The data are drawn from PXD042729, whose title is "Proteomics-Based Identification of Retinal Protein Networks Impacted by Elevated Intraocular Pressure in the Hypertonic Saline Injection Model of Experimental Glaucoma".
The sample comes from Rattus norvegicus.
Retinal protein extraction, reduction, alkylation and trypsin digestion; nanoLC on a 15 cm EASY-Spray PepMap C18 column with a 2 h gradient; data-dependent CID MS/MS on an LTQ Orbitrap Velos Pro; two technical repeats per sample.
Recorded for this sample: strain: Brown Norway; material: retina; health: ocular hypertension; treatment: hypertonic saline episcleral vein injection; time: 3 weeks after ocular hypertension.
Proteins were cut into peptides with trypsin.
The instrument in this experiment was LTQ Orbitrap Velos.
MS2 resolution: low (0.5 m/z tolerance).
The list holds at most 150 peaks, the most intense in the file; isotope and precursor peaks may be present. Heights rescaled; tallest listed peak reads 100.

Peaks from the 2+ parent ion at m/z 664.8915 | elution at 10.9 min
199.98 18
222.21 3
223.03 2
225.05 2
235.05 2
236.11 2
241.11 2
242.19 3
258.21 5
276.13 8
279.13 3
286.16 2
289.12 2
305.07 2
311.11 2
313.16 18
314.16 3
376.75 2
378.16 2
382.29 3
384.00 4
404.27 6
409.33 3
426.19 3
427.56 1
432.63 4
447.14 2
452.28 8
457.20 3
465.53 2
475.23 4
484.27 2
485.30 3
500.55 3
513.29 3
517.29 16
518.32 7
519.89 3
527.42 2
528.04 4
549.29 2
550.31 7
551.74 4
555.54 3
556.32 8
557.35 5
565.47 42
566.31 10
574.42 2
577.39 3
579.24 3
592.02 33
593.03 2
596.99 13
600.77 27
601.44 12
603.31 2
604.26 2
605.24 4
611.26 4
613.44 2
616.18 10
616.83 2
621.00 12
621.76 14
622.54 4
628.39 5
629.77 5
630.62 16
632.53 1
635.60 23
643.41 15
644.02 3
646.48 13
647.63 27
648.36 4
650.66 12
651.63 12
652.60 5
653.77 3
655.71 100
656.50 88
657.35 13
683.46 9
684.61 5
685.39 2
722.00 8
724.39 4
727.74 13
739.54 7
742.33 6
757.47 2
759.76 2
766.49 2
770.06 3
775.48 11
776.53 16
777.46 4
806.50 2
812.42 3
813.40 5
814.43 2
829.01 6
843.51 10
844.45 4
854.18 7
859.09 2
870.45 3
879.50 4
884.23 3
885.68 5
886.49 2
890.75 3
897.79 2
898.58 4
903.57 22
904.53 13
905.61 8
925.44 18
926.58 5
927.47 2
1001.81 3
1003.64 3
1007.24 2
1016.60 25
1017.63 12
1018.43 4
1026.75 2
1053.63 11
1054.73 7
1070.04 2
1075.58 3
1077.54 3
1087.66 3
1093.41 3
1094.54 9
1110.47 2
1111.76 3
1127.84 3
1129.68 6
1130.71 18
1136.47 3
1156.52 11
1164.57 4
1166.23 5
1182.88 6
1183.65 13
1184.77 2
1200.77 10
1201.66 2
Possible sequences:
#1 AQLLKEELKEK (confidence 0.99)
PTMs: none
Molecular formula: C59H105N15O19
Monoisotopic mass: 1327.7711 Da
Mass error: -2.0 ppm
Backbone bonds with an ion: 9 of 10
From protein: Prostaglandin-H2 D-isomerase (Ptgds, P22057)
Protein's organism: Rattus norvegicus
Ion assignments: 655.71 precursor-H2O^2, 565.47 y9^2, 592.02 b10^2, 1016.60 y8, 903.57 y7, 925.44 b8, 199.98 b2, 313.16 b3, 517.29 y4, 646.48 y5, 904.53 y7 isotope, 1017.63 y8 isotope, 775.48 y6, 1053.63 b9, 683.46 b6, 452.28 y7^2, 276.13 y2, 1054.73 b9 isotope, 518.32 y4 isotope, 1129.68 y9, 404.27 y3, 628.39 y5-H2O, 684.61 b6 isotope, 926.58 b8 isotope, 1164.57 b10-H2O, 426.19 b4, 409.33 b4-NH3, 812.42 b7